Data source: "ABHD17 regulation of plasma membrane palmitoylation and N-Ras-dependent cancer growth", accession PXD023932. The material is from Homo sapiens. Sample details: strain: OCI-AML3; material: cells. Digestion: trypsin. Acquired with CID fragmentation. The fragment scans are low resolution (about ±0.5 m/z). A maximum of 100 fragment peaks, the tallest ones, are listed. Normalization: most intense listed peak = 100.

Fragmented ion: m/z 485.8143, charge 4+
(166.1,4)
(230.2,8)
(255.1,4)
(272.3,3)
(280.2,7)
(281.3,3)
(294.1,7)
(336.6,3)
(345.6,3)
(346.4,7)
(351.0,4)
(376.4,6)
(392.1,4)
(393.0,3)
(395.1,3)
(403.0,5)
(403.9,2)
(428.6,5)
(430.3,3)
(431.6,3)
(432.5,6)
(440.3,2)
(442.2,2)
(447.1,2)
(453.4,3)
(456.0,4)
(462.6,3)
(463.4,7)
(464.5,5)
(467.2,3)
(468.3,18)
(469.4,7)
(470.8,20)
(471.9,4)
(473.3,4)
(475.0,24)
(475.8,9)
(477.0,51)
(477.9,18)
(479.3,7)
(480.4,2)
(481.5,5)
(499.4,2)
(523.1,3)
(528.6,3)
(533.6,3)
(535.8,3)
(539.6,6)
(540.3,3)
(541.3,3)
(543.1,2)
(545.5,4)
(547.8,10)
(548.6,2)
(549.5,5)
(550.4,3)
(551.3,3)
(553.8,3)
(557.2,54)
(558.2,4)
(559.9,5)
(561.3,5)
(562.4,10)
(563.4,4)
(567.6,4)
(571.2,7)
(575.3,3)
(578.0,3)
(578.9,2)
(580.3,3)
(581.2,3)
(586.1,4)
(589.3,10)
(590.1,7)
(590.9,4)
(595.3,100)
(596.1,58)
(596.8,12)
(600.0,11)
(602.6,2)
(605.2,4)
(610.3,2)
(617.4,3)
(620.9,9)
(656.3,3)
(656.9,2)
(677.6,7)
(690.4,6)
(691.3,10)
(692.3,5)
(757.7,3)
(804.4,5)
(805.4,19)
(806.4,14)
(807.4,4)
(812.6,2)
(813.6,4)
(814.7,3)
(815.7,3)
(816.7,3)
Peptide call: (tmt)-K(tmt)IYSFTLK(tmt)PR
Conf.: almost certain, 99%
Other contenders: none in contention
Mods: a TMT 6/10/11-plex tag on the N-terminus, a TMT 6/10/11-plex tag on K1 and a TMT 6/10/11-plex tag on K8
Theoretical neutral mass: 1939.2227 Da
Cleavages seen: 3 of 9
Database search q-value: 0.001
From protein: Arylamine N-acetyltransferase 1 (NAT1, P18440)
Position in protein: 188-197
Taxon: Homo sapiens
Precursor neutral mass: 1939.228 Da
Order taken from the database: K1-I2, Y3-T6, L7-K8, P9-R10
Interpreted peaks: [(272.3, "y2"), (620.9, "y8^2"), (600.0, "b6^2"), (557.2, "b8^3")]